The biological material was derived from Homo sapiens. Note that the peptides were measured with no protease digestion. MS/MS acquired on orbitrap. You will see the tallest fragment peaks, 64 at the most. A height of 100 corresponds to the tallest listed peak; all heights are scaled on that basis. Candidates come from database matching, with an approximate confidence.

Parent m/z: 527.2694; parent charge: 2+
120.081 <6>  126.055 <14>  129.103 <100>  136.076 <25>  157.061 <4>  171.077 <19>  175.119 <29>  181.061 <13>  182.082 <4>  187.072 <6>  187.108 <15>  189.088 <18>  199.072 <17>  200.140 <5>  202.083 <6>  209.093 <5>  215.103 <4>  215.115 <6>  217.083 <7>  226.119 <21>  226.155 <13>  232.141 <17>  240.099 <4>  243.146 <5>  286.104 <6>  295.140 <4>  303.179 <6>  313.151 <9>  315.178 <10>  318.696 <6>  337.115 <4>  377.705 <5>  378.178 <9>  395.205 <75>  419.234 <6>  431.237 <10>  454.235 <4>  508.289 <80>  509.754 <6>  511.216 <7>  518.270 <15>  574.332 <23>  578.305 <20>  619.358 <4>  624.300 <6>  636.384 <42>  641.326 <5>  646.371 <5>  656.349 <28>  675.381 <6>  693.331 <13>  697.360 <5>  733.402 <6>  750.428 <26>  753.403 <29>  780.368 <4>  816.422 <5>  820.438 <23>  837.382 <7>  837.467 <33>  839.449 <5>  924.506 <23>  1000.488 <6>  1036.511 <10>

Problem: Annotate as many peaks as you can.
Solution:
* 136.076 = Imm-Y
* 175.119 = y_1
* 189.088 = a_2
* 199.072 = b_2-18
* 202.083 = int SN
* 215.115 = y_2-17
* 217.083 = b_2
* 232.141 = y_2
* 243.146 = int NK
* 286.104 = b_3-18
* 318.696 = y_5^2
* 378.178 = y_3-17
* 395.205 = y_3
* 419.234 = y_7^2
* 454.235 = y_8-17^2
* 508.289 = y_4
* 518.270 = prec-18^2
* 619.358 = y_5-17
* 636.384 = y_5
* 641.326 = b_6-18
* 733.402 = y_6-17
* 750.428 = y_6
* 820.438 = y_7-17
* 837.467 = y_7

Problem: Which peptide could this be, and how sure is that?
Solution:
1. ESSNKIYGR (confidence 0.99)

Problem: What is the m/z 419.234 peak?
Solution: It is y_7^2 at m/z 419.234: the last 7 residues (SNKIYGR), charge 2+.